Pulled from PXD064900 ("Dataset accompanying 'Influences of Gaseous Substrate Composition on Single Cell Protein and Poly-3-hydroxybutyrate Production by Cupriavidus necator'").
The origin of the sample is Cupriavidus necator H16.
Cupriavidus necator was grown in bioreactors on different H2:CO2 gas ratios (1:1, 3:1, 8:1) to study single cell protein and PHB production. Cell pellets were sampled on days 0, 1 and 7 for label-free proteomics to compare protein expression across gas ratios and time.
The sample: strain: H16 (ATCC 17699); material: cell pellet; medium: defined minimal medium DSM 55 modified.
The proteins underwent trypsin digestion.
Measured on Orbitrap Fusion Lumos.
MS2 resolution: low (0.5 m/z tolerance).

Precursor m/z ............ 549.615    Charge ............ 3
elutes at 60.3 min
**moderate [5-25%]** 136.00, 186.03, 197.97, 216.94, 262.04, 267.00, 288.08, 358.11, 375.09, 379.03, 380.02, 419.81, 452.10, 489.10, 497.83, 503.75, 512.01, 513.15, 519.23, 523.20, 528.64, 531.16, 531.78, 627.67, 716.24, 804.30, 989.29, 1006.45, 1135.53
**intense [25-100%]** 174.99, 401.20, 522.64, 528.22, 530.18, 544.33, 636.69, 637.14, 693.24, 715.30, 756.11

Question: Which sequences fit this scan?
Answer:
#1 M(ox)NIHEYQGKEILR | 0.99

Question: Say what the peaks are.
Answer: 636.69: y10++, 530.18: y4+, 715.30: y6+, 693.24: y11++, 174.99: y1+, 401.20: y3+, 1006.45: y8+, 513.15: y4-NH3+, 512.01: b4+, 375.09: b3+, 531.16: y4+ isotope, 262.04: b2+, 136.00: imm(Y), 716.24: y6+ isotope, 288.08: y2+, 358.11: y6++ or b3-NH3+, 1135.53: y9+, 804.30: b6+, 989.29: b8+, 503.75: y8++

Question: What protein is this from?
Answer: Succinate--CoA ligase [ADP-forming] subunit beta (sucC, Q0KE75), residues 1 to 13.

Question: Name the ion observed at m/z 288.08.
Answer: The peak at m/z 288.08 is y2+: the last 2 residues (LR), charge 1+.